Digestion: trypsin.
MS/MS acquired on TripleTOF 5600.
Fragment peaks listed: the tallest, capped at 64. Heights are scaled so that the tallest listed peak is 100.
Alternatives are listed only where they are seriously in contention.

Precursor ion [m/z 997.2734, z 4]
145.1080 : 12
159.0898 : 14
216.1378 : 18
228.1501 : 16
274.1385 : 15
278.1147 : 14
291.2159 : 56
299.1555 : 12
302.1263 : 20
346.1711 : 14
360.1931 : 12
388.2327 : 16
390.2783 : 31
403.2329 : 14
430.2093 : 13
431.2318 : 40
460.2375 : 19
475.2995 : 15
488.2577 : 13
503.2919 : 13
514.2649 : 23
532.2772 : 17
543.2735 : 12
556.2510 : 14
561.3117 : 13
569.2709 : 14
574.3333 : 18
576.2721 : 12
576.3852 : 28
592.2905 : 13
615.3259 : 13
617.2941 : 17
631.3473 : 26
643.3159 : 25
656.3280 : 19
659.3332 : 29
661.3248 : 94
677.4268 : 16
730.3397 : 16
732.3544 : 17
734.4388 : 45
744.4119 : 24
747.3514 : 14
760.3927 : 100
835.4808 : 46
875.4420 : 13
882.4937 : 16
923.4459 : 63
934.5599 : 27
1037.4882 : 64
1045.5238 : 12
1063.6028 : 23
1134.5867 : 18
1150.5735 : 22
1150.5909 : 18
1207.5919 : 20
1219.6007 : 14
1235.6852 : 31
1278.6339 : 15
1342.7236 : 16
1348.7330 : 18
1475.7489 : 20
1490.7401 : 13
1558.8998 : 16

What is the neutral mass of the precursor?
3985.064 Da, which is the difference m/z − 1.00728 multiplied by 4.

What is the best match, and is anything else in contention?
(itraq4)-SQATEVYNLGAQSFVATSWDQPILTAEVTGTSVVK(itraq4)
Confidence: very high, 99%
Not ruled out: nothing close

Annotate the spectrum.
- 145.1080: cleaved tag
- 159.0898: imm W
- 291.2159: y1
- 360.1931: b2
- 390.2783: y2
- 403.2329: a3
- 431.2318: b3
- 514.2649: b4-H2O
- 532.2772: b4
- 576.3852: y4
- 643.3159: b5-H2O
- 661.3248: b5
- 677.4268: y5
- 734.4388: y6
- 760.3927: b6
- 835.4808: y15-NH3++
- 923.4459: b7
- 934.5599: y8
- 1037.4882: b8
- 1063.6028: y9
- 1150.5909: b9
- 1207.5919: b10
- 1235.6852: y11
- 1278.6339: b11
- 1558.8998: y14

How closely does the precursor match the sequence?
Theoretical m/z = 997.2714, thus error = +2.0 ppm.